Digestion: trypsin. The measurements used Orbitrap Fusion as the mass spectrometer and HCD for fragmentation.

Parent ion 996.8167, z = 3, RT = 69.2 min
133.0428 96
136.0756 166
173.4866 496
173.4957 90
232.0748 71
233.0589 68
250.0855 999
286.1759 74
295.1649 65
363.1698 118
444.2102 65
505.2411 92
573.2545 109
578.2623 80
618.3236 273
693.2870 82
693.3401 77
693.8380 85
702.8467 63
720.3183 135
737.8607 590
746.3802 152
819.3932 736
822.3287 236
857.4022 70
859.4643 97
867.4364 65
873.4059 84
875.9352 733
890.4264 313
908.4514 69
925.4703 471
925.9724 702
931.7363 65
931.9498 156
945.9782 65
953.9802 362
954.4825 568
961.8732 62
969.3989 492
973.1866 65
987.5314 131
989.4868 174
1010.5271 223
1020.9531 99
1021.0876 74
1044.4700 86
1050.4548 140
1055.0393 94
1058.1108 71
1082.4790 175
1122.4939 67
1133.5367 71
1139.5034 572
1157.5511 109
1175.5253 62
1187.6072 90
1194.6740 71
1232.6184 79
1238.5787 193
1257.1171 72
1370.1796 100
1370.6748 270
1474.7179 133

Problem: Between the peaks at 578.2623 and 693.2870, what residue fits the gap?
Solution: Observed 115.0247, residue mass 115.0269, matched to aspartate (D).

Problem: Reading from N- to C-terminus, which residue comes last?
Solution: Alanine, symbol A.

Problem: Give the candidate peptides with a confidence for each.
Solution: FQSAAIGALQEASEAYLVGLFEDTNLC(+57.02)A 99%

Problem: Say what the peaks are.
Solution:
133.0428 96 imm C(cam)
136.0756 166 imm Y
173.4866 496 none
173.4957 90 none
232.0748 71 y2-H2O
233.0589 68 none
250.0855 999 y2
286.1759 74 none
295.1649 65 none
363.1698 118 b3
444.2102 65 int DTNL
505.2411 92 b5
573.2545 109 none
578.2623 80 y5
618.3236 273 b6
693.2870 82 y6
693.3401 77 none
693.8380 85 none
702.8467 63 none
720.3183 135 none
737.8607 590 none
746.3802 152 b8
819.3932 736 none
822.3287 236 y7
857.4022 70 none
859.4643 97 b9
867.4364 65 none
873.4059 84 none
875.9352 733 none
890.4264 313 none
908.4514 69 none
925.4703 471 none
925.9724 702 none
931.7363 65 none
931.9498 156 none
945.9782 65 none
953.9802 362 none
954.4825 568 none
961.8732 62 none
969.3989 492 y8
973.1866 65 none
987.5314 131 b10
989.4868 174 none
1010.5271 223 none
1020.9531 99 none
1021.0876 74 none
1044.4700 86 none
1050.4548 140 none
1055.0393 94 none
1058.1108 71 none
1082.4790 175 y9
1122.4939 67 none
1133.5367 71 none
1139.5034 572 y10
1157.5511 109 none
1175.5253 62 none
1187.6072 90 b12
1194.6740 71 none
1232.6184 79 none
1238.5787 193 y11
1257.1171 72 none
1370.1796 100 none
1370.6748 270 none
1474.7179 133 b15

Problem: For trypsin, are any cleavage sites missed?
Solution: The peptide contains none.

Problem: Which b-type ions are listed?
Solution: b3, b5, b6, b8, b9, b10, b12 and b15.

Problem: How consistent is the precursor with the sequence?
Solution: Calculation gives m/z 996.8147, hence an error of +2.0 ppm.

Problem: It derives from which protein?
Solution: Histone H3.3 (H3-3A, P84243), residues 85 to 112.